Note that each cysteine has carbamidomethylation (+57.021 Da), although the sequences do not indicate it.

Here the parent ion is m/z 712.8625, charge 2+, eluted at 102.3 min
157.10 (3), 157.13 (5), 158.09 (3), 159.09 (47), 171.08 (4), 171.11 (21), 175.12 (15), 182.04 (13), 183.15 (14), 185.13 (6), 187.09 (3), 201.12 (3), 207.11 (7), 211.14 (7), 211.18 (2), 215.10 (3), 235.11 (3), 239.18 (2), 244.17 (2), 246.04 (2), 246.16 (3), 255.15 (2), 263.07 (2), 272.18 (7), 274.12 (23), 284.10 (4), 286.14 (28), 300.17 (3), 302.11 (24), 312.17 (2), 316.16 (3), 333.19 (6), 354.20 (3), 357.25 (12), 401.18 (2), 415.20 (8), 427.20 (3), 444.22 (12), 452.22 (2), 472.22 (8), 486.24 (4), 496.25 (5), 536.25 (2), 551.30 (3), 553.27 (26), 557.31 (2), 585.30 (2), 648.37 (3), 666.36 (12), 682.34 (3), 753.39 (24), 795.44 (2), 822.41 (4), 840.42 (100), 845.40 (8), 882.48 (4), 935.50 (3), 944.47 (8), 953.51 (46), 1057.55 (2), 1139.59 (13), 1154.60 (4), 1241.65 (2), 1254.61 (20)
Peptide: AVDWLSSLGYSAR
Chance of being right: 99%
Elemental formula: C64H97N17O20
Theoretical neutral mass: 1423.7096 Da
Error: +0.6 ppm
Bonds covered: 11 of 12
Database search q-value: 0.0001
Protein's organism: Bombyx mori
Ions assigned:
y8: 840.42
immonium W: 159.09
y9: 953.51
b3: 286.14
y5: 553.27
y7: 753.39
internal DW: 302.11
internal DW-CO: 274.12
b2: 171.11
y11: 1254.61
y1: 175.12
y10: 1139.59
a4: 444.22
y6: 666.36
internal DWL: 415.20
b4: 472.22
internal WL-CO: 272.18
y3: 333.19
y4: 496.25
y8-H2O: 822.41
internal WL: 300.17
y3-NH3: 316.16
internal LS: 201.12
y9-H2O: 935.50
y2: 246.16
internal VD: 215.10
y1-NH3: 158.09
b5: 585.30
y5-NH3: 536.25
internal VDW: 401.18
a5: 557.31

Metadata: Source species: Bombyx mori. The sample: material: whole animal; time: egg, freshly laid (white); stage: egg. The sample was digested using trypsin. Note that the data were acquired on Orbitrap Exploris 480 with HCD fragmentation.